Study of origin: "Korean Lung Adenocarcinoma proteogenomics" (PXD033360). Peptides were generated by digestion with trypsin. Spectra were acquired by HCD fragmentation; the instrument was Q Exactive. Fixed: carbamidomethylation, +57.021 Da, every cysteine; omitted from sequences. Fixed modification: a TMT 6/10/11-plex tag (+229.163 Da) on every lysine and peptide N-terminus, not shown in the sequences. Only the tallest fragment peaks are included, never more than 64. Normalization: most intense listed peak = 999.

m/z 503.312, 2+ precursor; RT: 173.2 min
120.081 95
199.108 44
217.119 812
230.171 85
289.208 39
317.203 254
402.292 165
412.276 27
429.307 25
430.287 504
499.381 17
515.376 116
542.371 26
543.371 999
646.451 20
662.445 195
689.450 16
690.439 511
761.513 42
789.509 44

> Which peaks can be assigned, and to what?
ion	m/z
b3	543.371
y2	217.119
b4	690.439
b2	430.287
b1	317.203
a4	662.445
a2	402.292
a3	515.376
immonium F	120.081
cleaved tag	230.171
b5	789.509
y2-H2O	199.108
a5	761.513
a1	289.208
b2-H2O	412.276

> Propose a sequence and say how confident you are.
{"SILFVPT": 0.98}

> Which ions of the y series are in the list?
y2.

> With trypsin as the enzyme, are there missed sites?
No, none.

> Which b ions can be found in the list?
b1, b2, b3, b4 and b5.